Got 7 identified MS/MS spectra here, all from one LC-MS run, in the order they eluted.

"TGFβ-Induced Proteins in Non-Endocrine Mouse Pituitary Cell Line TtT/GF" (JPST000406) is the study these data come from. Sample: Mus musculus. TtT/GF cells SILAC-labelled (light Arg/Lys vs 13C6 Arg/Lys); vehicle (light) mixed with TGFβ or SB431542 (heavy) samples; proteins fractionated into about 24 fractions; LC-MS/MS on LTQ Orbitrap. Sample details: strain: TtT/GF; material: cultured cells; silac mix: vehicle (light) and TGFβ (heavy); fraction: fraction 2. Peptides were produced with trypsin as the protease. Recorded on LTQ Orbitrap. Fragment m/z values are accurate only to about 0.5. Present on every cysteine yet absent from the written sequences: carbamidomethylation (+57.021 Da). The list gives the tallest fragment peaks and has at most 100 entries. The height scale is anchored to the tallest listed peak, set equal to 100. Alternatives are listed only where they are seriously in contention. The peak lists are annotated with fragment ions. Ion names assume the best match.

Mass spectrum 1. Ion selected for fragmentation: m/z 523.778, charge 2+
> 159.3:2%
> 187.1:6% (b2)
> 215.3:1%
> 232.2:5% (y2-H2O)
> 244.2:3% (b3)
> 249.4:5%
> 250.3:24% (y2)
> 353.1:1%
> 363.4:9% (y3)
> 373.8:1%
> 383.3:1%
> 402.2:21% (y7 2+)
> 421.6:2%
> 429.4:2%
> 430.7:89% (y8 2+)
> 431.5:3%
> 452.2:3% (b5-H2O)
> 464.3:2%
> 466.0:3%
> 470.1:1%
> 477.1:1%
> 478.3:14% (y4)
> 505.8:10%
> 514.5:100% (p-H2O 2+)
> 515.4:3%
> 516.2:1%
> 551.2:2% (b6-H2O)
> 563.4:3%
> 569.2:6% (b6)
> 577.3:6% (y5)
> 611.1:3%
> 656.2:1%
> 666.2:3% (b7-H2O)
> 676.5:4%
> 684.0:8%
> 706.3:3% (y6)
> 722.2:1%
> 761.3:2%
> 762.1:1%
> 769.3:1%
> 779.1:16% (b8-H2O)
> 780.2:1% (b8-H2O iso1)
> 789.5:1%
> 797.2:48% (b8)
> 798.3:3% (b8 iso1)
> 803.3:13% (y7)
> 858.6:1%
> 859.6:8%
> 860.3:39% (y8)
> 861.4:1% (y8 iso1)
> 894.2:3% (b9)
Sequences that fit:
1. GEGPEVDIPK[+6.0201]	confident

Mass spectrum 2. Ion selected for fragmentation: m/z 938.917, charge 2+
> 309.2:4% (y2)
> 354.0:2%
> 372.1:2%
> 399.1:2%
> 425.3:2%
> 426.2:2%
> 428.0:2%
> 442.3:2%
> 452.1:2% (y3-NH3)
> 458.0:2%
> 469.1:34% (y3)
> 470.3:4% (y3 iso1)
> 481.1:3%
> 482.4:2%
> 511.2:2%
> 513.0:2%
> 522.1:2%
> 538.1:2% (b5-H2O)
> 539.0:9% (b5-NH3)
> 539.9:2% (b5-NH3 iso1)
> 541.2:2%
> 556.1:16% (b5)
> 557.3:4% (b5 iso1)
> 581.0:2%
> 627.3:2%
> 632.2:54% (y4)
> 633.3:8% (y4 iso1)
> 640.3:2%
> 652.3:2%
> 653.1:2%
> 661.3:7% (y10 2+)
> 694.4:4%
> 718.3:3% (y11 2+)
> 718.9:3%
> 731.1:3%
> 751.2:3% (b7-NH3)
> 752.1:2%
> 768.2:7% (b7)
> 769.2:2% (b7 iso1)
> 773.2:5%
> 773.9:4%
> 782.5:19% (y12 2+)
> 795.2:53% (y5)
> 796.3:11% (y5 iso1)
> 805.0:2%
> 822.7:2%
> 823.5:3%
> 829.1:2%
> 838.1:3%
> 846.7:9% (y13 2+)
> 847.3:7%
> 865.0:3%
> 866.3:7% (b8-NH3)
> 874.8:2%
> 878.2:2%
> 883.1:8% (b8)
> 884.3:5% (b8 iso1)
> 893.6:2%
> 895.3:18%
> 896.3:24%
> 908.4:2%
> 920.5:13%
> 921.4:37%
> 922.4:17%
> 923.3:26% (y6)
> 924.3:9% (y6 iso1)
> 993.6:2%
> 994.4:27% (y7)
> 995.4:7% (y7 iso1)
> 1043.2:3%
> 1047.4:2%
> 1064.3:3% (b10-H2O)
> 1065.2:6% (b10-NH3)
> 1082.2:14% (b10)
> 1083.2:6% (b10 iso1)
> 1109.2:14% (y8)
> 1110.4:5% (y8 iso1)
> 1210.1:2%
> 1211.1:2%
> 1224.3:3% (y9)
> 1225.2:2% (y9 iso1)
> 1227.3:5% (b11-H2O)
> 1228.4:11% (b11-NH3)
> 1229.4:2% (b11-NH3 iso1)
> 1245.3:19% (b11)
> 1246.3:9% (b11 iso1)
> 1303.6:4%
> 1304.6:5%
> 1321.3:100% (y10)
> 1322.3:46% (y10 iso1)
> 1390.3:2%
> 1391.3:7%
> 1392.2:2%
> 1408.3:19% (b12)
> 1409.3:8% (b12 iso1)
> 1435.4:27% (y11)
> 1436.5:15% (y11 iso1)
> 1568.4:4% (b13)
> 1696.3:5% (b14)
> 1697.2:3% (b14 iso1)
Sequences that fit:
1. ALEQNPDDAQYYCQR[+6.0201]	confident

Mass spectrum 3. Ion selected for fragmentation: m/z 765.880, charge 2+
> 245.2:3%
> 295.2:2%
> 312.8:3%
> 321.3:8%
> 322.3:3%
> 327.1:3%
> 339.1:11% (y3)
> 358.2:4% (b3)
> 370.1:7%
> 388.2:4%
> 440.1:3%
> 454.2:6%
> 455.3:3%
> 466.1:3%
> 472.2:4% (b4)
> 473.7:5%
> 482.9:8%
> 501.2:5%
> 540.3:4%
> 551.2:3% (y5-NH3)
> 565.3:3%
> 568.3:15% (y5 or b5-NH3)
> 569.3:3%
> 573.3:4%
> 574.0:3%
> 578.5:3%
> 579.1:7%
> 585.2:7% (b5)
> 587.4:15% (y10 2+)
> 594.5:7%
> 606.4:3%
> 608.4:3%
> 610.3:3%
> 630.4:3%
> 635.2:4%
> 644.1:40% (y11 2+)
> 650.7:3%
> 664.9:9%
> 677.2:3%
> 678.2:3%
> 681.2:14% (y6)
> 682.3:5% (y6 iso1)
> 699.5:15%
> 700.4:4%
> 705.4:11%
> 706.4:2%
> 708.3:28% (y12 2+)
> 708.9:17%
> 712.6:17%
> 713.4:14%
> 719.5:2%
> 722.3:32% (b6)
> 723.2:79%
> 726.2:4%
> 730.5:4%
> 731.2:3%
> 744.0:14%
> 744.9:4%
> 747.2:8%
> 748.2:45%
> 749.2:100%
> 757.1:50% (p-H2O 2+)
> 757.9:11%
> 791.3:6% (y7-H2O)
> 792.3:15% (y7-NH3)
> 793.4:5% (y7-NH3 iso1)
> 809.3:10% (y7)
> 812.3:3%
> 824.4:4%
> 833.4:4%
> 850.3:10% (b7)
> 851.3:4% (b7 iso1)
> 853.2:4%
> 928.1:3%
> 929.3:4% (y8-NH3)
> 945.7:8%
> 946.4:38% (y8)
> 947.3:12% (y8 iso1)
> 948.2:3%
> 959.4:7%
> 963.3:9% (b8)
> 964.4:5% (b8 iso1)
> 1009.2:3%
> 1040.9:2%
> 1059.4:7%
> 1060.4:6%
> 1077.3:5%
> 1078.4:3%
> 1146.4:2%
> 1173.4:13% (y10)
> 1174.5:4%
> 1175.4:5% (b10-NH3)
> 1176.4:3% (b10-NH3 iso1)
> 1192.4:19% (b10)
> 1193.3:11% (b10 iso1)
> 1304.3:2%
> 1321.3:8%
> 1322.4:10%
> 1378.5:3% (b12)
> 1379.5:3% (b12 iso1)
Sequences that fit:
1. DEINLHQLNDEGK[+6.0201]	confident

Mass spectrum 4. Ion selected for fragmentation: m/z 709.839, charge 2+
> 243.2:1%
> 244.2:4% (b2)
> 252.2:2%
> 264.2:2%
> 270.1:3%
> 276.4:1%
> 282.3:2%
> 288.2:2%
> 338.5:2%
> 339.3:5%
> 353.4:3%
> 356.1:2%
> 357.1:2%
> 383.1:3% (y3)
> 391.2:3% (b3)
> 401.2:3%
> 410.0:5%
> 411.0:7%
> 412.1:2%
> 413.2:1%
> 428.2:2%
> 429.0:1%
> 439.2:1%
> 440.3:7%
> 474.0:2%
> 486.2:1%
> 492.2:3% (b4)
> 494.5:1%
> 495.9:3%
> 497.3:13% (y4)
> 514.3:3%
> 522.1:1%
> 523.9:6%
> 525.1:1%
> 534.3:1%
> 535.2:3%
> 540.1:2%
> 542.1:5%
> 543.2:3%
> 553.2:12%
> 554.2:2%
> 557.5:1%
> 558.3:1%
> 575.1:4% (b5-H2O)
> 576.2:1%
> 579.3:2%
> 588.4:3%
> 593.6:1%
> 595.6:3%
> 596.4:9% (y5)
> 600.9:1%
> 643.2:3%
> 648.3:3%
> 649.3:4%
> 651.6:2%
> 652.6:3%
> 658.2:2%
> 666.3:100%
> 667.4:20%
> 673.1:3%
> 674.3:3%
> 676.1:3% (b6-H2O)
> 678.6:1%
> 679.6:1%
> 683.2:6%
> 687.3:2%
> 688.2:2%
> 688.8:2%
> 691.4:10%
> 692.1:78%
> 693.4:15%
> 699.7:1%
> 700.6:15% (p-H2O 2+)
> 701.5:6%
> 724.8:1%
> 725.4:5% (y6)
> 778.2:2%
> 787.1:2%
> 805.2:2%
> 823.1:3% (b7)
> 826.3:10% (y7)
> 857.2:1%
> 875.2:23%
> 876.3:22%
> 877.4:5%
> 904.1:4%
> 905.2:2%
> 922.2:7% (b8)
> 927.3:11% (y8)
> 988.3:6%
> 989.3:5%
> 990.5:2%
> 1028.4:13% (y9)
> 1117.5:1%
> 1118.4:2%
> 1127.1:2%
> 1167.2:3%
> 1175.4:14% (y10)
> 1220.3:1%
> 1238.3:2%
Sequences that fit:
1. DQFTTTEVNMAR[+6.0201]	confident

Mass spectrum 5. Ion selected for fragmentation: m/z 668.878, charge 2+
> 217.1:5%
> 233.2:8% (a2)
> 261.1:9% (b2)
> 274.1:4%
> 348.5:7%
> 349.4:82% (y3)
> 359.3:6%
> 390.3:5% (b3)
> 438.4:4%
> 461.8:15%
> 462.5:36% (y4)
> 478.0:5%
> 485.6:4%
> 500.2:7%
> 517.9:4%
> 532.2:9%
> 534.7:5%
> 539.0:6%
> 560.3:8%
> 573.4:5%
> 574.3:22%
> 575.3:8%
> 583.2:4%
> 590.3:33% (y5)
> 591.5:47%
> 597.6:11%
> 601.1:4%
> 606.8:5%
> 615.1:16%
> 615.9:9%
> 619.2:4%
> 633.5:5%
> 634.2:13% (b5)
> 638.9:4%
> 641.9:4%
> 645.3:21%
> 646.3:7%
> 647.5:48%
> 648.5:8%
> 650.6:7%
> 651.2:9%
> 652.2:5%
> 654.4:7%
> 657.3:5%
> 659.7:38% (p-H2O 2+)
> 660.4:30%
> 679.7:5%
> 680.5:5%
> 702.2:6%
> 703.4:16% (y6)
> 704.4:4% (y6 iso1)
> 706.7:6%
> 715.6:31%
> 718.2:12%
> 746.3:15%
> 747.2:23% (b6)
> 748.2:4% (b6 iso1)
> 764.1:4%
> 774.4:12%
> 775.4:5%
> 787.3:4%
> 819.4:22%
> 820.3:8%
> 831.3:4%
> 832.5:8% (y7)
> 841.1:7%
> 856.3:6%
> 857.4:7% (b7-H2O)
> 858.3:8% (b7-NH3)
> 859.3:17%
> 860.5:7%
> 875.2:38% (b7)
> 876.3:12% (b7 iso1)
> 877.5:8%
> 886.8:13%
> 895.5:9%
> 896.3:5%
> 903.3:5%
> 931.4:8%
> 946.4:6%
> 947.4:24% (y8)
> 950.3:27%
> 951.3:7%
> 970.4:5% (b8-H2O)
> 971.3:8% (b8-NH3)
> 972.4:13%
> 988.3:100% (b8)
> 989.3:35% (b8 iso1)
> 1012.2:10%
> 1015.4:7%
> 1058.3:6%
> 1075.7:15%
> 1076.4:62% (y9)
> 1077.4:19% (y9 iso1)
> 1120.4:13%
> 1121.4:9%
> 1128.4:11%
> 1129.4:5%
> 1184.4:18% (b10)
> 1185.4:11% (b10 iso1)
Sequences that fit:
1. FIEDELQIPVK[+6.0201]	confident

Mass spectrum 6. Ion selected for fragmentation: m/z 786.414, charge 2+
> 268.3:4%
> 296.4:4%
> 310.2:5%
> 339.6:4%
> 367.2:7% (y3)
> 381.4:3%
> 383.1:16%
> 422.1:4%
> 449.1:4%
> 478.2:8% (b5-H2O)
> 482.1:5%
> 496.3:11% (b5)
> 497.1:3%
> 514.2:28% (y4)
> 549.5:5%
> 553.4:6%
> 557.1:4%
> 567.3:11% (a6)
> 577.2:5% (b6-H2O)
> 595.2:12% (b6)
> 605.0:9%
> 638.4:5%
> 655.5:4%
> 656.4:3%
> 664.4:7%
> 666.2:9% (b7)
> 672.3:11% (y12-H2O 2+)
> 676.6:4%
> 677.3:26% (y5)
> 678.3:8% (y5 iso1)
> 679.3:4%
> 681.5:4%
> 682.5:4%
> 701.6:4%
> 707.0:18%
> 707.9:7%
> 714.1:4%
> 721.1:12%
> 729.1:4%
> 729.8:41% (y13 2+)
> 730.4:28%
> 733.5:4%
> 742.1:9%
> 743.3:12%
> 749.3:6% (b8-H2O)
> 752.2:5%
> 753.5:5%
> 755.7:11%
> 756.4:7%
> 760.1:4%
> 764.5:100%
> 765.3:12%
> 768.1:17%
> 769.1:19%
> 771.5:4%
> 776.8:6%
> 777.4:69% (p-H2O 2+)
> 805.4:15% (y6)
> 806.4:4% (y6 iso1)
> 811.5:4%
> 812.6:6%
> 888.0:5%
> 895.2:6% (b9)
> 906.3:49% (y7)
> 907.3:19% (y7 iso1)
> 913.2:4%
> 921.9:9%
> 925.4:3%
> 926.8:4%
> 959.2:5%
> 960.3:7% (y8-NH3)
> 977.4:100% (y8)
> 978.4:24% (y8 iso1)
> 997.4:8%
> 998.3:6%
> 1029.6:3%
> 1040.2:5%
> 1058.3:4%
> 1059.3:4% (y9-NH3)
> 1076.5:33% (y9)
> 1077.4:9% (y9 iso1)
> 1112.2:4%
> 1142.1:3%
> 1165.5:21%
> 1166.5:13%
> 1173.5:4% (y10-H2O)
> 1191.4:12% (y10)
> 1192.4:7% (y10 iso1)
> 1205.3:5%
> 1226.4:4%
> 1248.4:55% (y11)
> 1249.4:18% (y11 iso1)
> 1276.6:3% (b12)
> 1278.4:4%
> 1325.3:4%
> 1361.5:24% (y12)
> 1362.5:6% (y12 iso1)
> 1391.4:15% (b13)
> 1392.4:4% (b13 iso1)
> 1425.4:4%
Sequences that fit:
1. LPIGDVATQYFADR[+6.0201]	confident

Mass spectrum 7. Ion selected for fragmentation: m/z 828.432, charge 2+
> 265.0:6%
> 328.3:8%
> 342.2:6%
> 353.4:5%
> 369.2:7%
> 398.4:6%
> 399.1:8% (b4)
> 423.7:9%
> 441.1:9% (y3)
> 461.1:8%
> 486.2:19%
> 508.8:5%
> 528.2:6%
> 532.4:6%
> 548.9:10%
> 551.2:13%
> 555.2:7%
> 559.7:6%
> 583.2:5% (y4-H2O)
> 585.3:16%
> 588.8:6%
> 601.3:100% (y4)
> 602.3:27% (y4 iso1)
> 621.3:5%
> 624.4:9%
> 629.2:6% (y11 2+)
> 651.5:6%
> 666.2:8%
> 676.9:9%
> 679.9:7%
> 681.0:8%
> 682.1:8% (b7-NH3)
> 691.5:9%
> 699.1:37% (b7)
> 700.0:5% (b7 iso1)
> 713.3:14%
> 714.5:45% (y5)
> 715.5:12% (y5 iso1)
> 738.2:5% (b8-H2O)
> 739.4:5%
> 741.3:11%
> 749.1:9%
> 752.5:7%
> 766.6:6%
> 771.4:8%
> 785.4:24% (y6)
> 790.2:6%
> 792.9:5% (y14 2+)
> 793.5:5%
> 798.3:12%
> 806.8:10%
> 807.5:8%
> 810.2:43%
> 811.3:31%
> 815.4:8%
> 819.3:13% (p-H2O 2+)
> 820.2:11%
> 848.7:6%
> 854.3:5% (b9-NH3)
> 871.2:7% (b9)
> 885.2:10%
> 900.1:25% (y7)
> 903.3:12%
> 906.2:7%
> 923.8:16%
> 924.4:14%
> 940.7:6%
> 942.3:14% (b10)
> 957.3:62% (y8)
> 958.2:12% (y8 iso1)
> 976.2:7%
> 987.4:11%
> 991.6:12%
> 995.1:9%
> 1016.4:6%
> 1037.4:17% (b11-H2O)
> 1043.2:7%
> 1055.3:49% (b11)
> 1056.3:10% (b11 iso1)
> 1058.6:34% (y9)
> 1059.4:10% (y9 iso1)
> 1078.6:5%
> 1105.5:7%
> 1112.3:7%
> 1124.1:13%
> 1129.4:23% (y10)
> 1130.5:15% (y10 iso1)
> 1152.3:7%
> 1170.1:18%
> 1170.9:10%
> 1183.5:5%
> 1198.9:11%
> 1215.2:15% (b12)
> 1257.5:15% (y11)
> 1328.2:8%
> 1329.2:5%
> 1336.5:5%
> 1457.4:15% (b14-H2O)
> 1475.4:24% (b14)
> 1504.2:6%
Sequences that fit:
1. ADVIQATGDAICIFR[+6.0201]	confident